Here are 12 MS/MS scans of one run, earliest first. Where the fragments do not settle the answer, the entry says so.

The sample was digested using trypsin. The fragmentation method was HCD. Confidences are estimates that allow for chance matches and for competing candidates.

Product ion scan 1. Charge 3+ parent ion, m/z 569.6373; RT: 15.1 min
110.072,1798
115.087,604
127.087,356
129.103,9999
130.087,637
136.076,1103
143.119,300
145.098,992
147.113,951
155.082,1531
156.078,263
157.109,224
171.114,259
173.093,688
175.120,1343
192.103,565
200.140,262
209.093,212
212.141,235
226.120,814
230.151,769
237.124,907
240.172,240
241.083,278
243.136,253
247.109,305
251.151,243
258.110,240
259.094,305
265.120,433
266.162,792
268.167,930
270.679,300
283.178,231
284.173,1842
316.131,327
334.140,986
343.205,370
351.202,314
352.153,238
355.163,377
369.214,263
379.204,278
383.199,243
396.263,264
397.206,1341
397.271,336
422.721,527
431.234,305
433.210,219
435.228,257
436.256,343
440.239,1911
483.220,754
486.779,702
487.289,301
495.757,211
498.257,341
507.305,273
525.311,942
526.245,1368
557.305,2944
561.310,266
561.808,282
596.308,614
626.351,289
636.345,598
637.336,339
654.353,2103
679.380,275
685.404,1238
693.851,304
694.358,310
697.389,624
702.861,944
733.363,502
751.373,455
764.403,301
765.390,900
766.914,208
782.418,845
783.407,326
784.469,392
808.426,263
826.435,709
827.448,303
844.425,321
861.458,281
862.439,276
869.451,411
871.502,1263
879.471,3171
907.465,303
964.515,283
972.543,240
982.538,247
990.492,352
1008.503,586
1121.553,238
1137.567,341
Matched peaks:
mz,ion
147.113,y1+ +K
284.173,y2+ +H
525.311,y4+ +QI
654.353,y5+ +E
782.418,y6+ +Q
879.471,y7+ +P
440.239,y7++
1008.503,y8+ +E
1137.567,y9+ +E
702.861,y12++ +PGL
766.914,y13++ +K
173.093,b2+ +AT
697.389,b7+
826.435,b8+ +E
129.103,y1-H2O+
130.087,y1-NH3+
266.162,y2-H2O+
507.305,y4-H2O+
636.345,y5-H2O+
637.336,y5-NH3+
764.403,y6-H2O+
765.390,y6-NH3+
383.199,y6-NH3++
861.458,y7-H2O+
862.439,y7-NH3+
431.234,y7-H2O++
990.492,y8-H2O+
495.757,y8-H2O++
693.851,y12-H2O++
694.358,y12-NH3++
155.082,b2-H2O+
283.178,b3-H2O+
679.380,b7-H2O+
808.426,b8-H2O+
145.098,a2+
268.167,internal-PGL
355.163,internal-EPQ
396.263,internal-KPGL
483.220,internal-PQEQ
596.308,internal-PQEQI
733.363,internal-PQEQIH
110.072,imm(H)
Match: ATKPGLEEPQEQIHK via the M+2 peak 0.99

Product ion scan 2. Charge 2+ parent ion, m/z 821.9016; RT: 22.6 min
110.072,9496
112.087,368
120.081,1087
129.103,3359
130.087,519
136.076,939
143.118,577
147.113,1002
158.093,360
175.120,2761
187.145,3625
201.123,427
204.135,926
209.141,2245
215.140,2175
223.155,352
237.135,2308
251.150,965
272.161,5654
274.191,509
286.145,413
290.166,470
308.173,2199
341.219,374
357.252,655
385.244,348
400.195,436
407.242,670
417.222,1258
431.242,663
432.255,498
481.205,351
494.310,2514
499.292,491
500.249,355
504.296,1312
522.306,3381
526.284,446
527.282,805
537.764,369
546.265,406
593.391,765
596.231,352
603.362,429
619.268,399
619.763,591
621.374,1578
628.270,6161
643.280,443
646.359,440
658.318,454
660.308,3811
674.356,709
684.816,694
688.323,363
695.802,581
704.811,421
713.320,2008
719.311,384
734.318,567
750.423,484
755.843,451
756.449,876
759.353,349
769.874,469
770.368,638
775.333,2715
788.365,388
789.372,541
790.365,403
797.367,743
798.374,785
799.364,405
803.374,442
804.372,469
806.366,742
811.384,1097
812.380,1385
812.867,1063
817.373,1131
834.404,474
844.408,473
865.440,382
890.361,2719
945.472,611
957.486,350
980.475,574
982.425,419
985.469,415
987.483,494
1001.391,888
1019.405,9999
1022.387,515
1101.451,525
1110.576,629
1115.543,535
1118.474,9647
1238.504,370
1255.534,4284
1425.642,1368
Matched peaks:
mz,ion
175.120,y1+ +R
417.222,y3+ +NQ
546.265,y4+ +E
660.308,y5+ +N
775.333,y6+ +D
890.361,y7+ +D
1019.405,y8+ +E
1118.474,y9+ +V
1255.534,y10+ +H
628.270,y10++
684.816,y11++ +L
1425.642,y12+ +G
713.320,y12++
215.140,b2+ +TL
272.161,b3+ +G
385.244,b4+ +L
522.306,b5+ +H
621.374,b6+ +V
750.423,b7+ +E
865.440,b8+ +D
980.475,b9+ +D
158.093,y1-NH3+
400.195,y3-NH3+
643.280,y5-NH3+
1001.391,y8-H2O+
1101.451,y9-NH3+
1238.504,y10-NH3+
619.268,y10-H2O++
619.763,y10-NH3++
704.811,y12-NH3++
504.296,b5-H2O+
603.362,b6-H2O+
187.145,a2+
357.252,a4+
494.310,a5+
811.384,precursor-H2O++
209.141,internal-HV-CO
223.155,internal-LH-CO
237.135,internal-HV
251.150,internal-LH
308.173,internal-GLH
407.242,internal-GLHV
481.205,internal-HVED
110.072,imm(H)
112.087,imm(R-NH3)
Match: TLGLHVEDDNENQR via the M+3 peak 0.90

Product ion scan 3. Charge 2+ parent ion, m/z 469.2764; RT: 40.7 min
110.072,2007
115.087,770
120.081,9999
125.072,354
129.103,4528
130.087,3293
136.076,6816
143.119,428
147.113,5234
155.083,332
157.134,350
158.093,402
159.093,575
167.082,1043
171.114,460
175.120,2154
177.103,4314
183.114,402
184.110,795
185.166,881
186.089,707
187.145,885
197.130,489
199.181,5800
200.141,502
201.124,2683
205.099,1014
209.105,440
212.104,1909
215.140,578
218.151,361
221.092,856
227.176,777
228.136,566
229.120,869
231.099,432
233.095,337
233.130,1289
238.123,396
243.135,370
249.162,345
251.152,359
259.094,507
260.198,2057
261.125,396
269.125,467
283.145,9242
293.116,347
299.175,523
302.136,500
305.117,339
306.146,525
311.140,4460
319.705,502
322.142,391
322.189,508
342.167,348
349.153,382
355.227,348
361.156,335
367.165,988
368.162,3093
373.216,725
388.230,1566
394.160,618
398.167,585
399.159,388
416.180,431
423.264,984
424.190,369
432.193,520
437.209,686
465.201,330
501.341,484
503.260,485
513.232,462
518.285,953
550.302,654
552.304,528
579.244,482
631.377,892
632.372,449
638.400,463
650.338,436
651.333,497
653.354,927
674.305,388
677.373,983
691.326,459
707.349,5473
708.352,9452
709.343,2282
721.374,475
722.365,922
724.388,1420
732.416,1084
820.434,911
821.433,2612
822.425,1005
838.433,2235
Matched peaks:
mz,ion
147.113,y1+ +K
218.151,y2+ +A
501.341,y5+ +LVA
638.400,y6+ +H
319.705,y6++
355.227,y7++ +A
229.120,b2+ +DL
550.302,b5+ +AHL
129.103,y1-H2O+
130.087,y1-NH3+
200.141,y2-H2O+
201.124,a2+
110.072,imm(H)
Match: DLAHLVAAK 0.75

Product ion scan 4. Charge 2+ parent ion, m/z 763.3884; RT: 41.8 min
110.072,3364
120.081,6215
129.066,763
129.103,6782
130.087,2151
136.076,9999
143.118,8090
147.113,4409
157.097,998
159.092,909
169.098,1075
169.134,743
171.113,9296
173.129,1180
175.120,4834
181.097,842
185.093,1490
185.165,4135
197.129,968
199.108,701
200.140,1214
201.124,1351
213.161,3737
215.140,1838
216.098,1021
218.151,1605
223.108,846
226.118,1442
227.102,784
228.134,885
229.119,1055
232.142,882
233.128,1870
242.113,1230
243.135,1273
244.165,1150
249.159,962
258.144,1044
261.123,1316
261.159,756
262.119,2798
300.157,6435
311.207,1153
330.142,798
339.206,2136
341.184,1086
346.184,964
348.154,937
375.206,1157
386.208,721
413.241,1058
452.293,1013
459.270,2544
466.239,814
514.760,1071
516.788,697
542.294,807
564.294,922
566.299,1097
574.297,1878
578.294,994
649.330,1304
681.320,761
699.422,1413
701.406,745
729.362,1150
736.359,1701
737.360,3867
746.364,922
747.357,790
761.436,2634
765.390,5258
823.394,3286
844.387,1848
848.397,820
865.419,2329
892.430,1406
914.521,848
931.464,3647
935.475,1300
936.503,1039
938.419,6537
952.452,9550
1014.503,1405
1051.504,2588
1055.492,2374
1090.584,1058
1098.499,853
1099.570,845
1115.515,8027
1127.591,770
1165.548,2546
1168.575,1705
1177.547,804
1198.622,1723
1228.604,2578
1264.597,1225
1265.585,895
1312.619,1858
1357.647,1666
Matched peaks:
mz,ion
175.120,y1+ +R
578.294,y5+
649.330,y6+ +A
736.359,y7+ +S
823.394,y8+ +S
938.419,y9+ +D
1051.504,y10+ +I
1165.548,y11+ +N
1312.619,y12+ +F
213.161,b2+ +VL
185.165,a2+
120.081,imm(F)
737.360,y7+ isotope
Match: VLFNIDSSASTTNR via the M+1 peak 0.99

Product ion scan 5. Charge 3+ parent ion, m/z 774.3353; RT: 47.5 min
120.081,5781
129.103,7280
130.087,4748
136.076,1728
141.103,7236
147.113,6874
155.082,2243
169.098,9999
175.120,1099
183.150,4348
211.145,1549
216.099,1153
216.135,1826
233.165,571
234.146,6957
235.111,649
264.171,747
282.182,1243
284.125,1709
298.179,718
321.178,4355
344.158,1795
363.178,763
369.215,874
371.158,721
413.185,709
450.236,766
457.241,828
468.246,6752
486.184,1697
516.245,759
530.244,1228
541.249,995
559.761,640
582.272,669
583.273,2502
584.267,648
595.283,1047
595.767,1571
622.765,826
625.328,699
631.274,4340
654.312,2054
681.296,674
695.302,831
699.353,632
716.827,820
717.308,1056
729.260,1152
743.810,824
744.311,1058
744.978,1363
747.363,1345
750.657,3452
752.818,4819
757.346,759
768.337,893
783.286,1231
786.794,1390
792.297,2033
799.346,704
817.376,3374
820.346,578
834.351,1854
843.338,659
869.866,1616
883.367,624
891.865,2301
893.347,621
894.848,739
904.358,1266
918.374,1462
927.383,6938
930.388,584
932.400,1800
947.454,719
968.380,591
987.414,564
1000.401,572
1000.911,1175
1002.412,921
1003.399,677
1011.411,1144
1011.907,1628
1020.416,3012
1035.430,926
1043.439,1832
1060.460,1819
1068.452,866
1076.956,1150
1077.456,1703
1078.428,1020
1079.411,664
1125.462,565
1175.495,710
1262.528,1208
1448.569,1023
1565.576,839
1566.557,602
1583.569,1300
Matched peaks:
mz,ion
147.113,y1+ +K
234.146,y2+ +S
321.178,y3+ +S
468.246,y4+ +F
583.273,y5+ +D
654.312,y6+ +A
817.376,y7+ +Y
932.400,y8+ +D
1060.460,y9+ +Q
1175.495,y10+ +D
1262.528,y11+ +S
792.297,y14++ +PGE[Cation:Ca]
1020.416,y18++
1076.956,y19++ +I
750.657,y20+++ +P
169.098,b2+ +AP
282.182,b3+ +I
369.215,b4+ +S
625.328,b6+ +QQ
129.103,y1-H2O+
130.087,y1-NH3+
216.135,y2-H2O+
450.236,y4-H2O+
1043.439,y9-NH3+
622.765,y11-H2O++
1565.576,y14-H2O+
1566.557,y14-NH3+
783.286,y14-H2O++
904.358,y16-NH3++
968.380,y17-NH3++
1011.411,y18-H2O++
1011.907,y18-NH3++
1068.452,y19-NH3++
264.171,b3-H2O+
141.103,a2+
768.337,precursor-H2O+++
155.082,internal-PG
183.150,internal-PI-CO
211.145,internal-PI
216.099,internal-SQ
235.111,internal-YA
298.179,internal-PIS
344.158,internal-SQQ
457.241,internal-ISQQ
120.081,imm(F)
136.076,imm(Y)
1077.456,y19++ isotope
Match: APISQQLPGESDQDYADFSSK plus a calcium ion in place of two protons (+37.947 Da), site not determined 0.90

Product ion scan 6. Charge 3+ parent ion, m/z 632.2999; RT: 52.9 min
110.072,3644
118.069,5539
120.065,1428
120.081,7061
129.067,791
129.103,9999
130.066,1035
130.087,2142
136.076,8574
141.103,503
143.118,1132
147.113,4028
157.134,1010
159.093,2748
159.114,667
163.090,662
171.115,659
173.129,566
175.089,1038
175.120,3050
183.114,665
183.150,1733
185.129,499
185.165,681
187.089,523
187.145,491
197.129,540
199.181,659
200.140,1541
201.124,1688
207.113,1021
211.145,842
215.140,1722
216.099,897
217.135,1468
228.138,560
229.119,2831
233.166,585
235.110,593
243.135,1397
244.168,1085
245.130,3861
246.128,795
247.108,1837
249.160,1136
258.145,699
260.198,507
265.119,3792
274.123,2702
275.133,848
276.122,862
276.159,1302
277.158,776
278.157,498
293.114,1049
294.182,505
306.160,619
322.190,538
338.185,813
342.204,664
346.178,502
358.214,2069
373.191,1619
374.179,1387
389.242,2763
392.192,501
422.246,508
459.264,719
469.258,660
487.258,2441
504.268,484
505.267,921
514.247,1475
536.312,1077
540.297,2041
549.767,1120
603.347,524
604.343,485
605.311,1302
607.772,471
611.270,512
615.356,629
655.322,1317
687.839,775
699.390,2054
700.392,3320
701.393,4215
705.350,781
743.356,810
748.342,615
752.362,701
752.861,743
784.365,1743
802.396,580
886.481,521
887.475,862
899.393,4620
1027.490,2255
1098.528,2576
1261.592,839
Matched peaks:
mz,ion
175.120,y1+ +R
322.190,y2+ +F
469.258,y3+ +F
540.297,y4+ +A
655.322,y5+ +D
784.365,y6+ +E
899.393,y7+ +D
1027.490,y8+ +K
514.247,y8++
1098.528,y9+ +A
549.767,y9++
1261.592,y10+ +Y
687.839,y11++ +L
752.362,y12++ +E
293.114,b2+ +Q[Deamidated]Y
743.356,y12-H2O++
265.119,a2+
342.204,internal-VEL
505.267,internal-YVEL
120.081,imm(F)
136.076,imm(Y)
752.861,y12++ isotope
Match: Q[Deamidated]YVELYAKDEDAFFR 0.85

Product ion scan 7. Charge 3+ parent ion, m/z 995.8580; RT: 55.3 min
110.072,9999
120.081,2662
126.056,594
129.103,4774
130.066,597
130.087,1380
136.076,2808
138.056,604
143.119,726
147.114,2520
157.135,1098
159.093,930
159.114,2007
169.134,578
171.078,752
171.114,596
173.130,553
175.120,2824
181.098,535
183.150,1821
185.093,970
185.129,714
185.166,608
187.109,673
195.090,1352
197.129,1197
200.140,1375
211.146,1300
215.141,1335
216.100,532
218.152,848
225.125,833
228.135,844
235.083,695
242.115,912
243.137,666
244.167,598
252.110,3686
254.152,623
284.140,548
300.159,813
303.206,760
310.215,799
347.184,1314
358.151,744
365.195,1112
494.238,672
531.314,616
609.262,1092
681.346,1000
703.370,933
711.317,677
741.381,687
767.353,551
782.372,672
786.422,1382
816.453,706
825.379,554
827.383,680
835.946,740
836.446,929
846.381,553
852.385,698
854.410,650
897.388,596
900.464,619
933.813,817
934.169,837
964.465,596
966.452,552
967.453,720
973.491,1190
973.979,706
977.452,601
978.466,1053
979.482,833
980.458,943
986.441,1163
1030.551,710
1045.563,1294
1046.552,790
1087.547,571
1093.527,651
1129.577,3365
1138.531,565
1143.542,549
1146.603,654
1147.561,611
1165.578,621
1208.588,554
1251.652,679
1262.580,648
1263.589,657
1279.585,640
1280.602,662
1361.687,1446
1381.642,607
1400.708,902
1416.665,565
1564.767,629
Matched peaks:
mz,ion
147.114,y1+ +K
303.206,y3+ +GV
531.314,y5+ +IN[Deamidated]
703.370,y7+ +GD
1129.577,y11+
973.491,y18++
1087.547,y20++ +DI
1251.652,y23++ +SLQ
187.109,b2+ +SV
129.103,y1-H2O+
130.087,y1-NH3+
1361.687,b26-H2O++
159.114,a2+
110.072,imm(H)
Match: SVPSLSLQDIPREPTHVPTEVGDIN[Deamidated]GVK 0.85

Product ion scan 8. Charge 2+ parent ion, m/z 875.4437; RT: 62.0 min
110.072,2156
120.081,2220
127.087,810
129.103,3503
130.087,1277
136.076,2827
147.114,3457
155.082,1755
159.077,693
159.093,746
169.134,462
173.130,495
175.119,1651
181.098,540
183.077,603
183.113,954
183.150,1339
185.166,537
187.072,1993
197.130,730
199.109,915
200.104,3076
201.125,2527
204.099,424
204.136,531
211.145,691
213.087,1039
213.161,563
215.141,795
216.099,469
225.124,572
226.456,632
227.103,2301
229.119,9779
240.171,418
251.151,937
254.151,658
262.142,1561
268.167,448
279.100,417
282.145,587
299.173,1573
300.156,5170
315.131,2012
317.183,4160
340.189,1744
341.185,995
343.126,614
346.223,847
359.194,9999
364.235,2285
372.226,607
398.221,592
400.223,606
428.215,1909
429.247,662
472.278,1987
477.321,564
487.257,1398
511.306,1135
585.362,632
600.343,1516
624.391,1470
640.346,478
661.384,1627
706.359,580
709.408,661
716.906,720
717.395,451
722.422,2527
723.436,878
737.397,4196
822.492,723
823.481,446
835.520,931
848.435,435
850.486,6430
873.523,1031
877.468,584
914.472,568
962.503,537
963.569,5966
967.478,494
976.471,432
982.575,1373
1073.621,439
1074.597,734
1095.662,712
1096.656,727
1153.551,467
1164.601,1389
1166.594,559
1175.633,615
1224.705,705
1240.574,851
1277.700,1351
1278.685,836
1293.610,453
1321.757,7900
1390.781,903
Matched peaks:
mz,ion
147.114,y1+ +K
204.136,y2+ +G
372.226,y4+ +PA
429.247,y5+ +G
706.359,y7+ +NY
967.478,y9+ +NF
1153.551,y10+ +W
1240.574,y11+ +S
155.082,b2+ +GP
268.167,b3+ +I
129.103,y1-H2O+
130.087,y1-NH3+
127.087,a2+
240.171,a3+
120.081,imm(F)
136.076,imm(Y)
159.093,imm(W)
Match: GPIQLSWNFNYGPAGK via the M+1 peak 0.90

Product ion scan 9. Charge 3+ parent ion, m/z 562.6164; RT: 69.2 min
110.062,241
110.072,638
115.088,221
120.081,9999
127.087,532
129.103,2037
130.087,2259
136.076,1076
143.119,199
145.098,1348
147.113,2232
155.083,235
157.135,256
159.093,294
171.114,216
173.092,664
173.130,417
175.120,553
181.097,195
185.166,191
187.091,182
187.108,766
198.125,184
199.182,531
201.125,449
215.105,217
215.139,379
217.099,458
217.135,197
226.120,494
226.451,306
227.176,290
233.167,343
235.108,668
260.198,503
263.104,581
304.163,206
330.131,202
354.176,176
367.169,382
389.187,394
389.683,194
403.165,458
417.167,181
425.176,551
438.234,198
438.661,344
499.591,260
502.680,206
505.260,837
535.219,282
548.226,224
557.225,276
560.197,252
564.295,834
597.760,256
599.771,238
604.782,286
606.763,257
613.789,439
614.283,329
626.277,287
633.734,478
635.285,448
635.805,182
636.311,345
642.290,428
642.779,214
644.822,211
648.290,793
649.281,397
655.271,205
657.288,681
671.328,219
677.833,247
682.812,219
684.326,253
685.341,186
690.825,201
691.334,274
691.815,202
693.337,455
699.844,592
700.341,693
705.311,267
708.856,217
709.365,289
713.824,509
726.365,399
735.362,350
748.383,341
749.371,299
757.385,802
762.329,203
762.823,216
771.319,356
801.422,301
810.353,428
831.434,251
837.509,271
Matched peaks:
mz,ion
147.113,y1+ +K
260.198,y2+ +L
837.509,y7+
644.822,y11++
708.856,y12++ +Q
757.385,y13++ +P
505.260,y13+++
173.092,b2+ +AT
129.103,y1-H2O+
130.087,y1-NH3+
636.311,y11-NH3++
699.844,y12-H2O++
700.341,y12-NH3++
748.383,y13-H2O++
155.083,b2-H2O+
145.098,a2+
354.176,internal-PQQ
136.076,imm(Y)
Match: ATPQQVADYTLSLLK, carrying a calcium ion in place of two protons (+37.947 Da) at an undetermined site 0.40

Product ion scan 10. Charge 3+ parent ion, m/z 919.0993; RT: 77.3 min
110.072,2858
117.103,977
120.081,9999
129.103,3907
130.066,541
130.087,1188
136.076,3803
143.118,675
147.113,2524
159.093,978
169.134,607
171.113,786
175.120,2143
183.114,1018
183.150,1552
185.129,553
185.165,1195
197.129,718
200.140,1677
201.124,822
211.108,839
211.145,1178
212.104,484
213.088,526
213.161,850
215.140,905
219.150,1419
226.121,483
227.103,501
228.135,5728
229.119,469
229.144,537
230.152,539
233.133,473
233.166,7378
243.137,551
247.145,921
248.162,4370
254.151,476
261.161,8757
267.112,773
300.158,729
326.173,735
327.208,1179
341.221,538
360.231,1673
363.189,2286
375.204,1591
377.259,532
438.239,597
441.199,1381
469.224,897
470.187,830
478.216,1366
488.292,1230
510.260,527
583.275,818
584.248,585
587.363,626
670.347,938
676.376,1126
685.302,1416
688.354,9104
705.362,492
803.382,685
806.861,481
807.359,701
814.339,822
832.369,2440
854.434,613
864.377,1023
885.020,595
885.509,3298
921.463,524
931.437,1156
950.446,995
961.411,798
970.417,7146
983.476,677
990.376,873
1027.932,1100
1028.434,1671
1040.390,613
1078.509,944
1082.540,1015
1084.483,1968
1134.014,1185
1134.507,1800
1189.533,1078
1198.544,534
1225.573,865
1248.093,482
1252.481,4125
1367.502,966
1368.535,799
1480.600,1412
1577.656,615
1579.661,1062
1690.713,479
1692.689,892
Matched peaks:
mz,ion
147.113,y1+ +K
248.162,y2+ +T
363.189,y3+ +D
478.216,y4+ +D
688.354,y6+ +PL
803.382,y7+ +D
950.446,y8+ +F
806.861,y13++
864.377,y14++ +D
970.417,y16++ +PD
1027.932,y17++ +D
1084.483,y18++ +I
1134.014,y19++ +V
261.161,b2+ +LF
360.231,b3+ +V
488.292,b4+ +Q
587.363,b5+ +V
129.103,y1-H2O+
130.087,y1-NH3+
230.152,y2-H2O+
670.347,y6-H2O+
961.411,y16-H2O++
1189.533,y20-NH3++
233.166,a2+
183.150,internal-PL-CO
185.165,internal-VI-CO
200.140,internal-VQ-CO
201.124,internal-ID-CO
211.145,internal-PL
213.088,internal-DP
213.161,internal-VI
219.150,internal-FV-CO
228.135,internal-VQ
229.119,internal-ID
247.145,internal-FV
326.173,internal-IDP
341.221,internal-QVI
375.204,internal-FVQ
441.199,internal-IDPD
120.081,imm(F)
807.359,y13++ isotope
1028.434,y17++ isotope
1134.507,y19++ isotope
Match: LFVQVIDPDDEDRFDFDPLDDTK via the M+1 peak 0.99

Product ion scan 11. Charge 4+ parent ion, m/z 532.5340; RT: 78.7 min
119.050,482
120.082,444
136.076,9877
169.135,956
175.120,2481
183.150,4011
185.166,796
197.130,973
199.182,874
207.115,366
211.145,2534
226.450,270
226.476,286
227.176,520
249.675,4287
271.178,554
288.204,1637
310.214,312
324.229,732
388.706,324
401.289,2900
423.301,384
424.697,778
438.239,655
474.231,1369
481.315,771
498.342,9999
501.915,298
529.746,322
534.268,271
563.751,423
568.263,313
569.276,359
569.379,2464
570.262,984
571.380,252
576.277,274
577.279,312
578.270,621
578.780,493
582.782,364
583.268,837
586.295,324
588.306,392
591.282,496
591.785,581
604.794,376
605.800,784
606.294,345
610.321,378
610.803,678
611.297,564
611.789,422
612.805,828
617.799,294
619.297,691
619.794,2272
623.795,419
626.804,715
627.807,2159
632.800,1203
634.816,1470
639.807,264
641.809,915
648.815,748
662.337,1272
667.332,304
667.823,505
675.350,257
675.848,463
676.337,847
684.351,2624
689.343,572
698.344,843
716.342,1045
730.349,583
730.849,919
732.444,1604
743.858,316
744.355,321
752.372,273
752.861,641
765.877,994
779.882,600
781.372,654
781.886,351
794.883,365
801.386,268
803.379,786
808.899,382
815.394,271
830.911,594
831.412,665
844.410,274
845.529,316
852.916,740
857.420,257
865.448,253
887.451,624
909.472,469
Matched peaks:
mz,ion
175.120,y1+ +R
288.204,y2+ +I
401.289,y3+ +L
498.342,y4+ +P
249.675,y4++
569.379,y5+ +A
732.444,y6+ +Y
845.529,y7+ +L
667.332,y11++
752.861,y13++ +GN
803.379,y14++ +T
852.916,y15++ +V
197.130,b2+ +VP
310.214,b3+ +I
423.301,b4+ +I
271.178,y2-NH3+
481.315,y4-NH3+
743.858,y13-H2O++
744.355,y13-NH3++
844.410,y15-NH3++
169.135,a2+
183.150,internal-PI-CO
199.182,internal-II-CO
211.145,internal-PI
227.176,internal-II
324.229,internal-PII
120.082,imm(F)
136.076,imm(Y)
Match: VPIIVTGNDFSTLYAPLIR and a calcium ion in place of two protons (+37.947 Da), position not fixed by the fragments 0.90

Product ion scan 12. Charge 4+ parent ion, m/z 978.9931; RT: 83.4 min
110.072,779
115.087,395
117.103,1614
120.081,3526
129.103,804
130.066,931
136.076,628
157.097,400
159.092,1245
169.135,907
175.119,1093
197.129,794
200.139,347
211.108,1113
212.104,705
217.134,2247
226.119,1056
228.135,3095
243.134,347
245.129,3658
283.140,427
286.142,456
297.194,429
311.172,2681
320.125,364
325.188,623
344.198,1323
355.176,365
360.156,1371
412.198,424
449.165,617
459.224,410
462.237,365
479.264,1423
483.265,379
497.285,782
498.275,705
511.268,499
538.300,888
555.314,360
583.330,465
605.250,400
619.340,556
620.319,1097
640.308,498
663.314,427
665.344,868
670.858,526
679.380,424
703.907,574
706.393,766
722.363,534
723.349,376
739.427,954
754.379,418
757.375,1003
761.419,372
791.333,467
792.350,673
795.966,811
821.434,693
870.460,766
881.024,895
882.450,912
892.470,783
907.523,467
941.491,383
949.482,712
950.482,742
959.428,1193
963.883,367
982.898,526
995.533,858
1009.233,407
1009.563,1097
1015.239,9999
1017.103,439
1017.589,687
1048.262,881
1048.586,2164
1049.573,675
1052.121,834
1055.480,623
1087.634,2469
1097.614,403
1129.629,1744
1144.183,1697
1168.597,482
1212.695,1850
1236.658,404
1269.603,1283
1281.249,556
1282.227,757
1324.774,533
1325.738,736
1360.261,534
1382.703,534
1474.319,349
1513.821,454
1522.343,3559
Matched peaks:
mz,ion
1055.480,y9+
1269.603,y11+ +TL
1382.703,y12+ +L
754.379,b7+
882.450,b8+ +Q
995.533,b9+ +I
498.275,b9++
619.340,b11++ +LE
129.103,y1-H2O+
665.344,b6-H2O+
110.072,imm(H)
120.081,imm(F)
136.076,imm(Y)
Match: IGHFVEAQILEAIGIDYVDESEVLTLADDENHINK via the M+3 peak 0.55